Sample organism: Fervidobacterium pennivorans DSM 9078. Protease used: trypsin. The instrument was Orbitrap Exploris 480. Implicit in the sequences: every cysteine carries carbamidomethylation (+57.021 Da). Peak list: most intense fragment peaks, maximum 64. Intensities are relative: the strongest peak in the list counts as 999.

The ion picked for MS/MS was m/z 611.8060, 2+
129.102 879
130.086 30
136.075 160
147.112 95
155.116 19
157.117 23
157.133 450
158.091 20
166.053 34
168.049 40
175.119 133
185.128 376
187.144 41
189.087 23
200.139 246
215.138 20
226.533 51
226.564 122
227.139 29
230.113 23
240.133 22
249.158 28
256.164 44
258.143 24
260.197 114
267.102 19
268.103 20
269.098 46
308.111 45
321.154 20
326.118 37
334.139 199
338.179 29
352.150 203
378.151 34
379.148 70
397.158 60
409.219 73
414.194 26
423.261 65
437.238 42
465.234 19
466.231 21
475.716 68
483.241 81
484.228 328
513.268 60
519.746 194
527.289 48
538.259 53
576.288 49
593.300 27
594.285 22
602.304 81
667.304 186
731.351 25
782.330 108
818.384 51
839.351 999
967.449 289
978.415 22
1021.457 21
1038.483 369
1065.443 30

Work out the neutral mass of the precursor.
That works out to 1221.597 Da: (m/z − 1.00728) × 2.

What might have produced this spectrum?
- ALAKGDEEAYR, probability 99%

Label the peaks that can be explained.
136.075 immonium Y
157.133 a2
158.091 y1-17
175.119 y1
185.128 b2
200.139 internal AK
256.164 b3
321.154 y2-17
338.179 y2
409.219 y3
475.716 y8-17^2
484.228 y8^2
519.746 y9^2
538.259 y4
576.288 y10^2
667.304 y5
782.330 y6
839.351 y7
967.449 y8
1021.457 y9-17
1038.483 y9

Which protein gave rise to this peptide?
RNA polymerase sigma factor (Ferpe_0952, H9UC19), residues 36 to 46.

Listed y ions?
y1, y2, y3, y4, y5, y6, y7, y8, y9 and y10.

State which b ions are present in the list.
b2 and b3.

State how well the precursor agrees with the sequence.
The computed m/z is 611.8068; the error is therefore -1.2 ppm.